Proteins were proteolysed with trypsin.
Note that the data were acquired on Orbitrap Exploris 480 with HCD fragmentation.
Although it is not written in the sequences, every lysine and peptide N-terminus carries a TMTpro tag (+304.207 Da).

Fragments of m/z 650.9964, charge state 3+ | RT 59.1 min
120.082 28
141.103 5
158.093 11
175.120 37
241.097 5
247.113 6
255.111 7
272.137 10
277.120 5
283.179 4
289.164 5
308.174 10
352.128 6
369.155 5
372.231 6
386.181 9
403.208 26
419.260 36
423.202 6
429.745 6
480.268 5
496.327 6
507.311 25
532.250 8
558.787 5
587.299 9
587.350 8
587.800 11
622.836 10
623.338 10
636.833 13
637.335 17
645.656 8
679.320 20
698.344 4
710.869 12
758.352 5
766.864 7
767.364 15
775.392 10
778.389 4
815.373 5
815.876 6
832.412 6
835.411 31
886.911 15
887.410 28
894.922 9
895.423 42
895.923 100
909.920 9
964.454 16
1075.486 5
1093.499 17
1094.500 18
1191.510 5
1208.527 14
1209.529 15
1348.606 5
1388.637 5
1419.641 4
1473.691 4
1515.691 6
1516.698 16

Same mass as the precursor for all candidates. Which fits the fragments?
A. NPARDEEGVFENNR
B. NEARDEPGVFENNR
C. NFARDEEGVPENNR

The peptide is NPARDEEGVFENNR (A). A count of matched b and y ions gives 18 for A, 12 for B and 6 for C.

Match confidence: 0.99
Peak labels: [(175.120, "y1"), (419.260, "b1"), (835.411, "y7"), (120.082, "imm(F)"), (403.208, "y3"), (679.320, "y5"), (1094.500, "y9 isotope"), (1093.499, "y9"), (637.335, "b9++ isotope"), (964.454, "y8"), (1209.529, "y10 isotope"), (1208.527, "y10"), (636.833, "b9++"), (158.093, "y1-NH3"), (587.800, "b8++ isotope"), (272.137, "y2-NH3"), (386.181, "y3-NH3"), (587.299, "b8++"), (532.250, "y4"), (587.350, "b3"), (766.864, "y13++"), (1515.691, "y13-NH3"), (429.745, "b5++"), (372.231, "b4++"), (289.164, "y2"), (758.352, "y13-NH3++"), (277.120, "FE internal"), (558.787, "b7++"), (1191.510, "y10-NH3"), (1075.486, "y9-H2O"), (778.389, "y6")]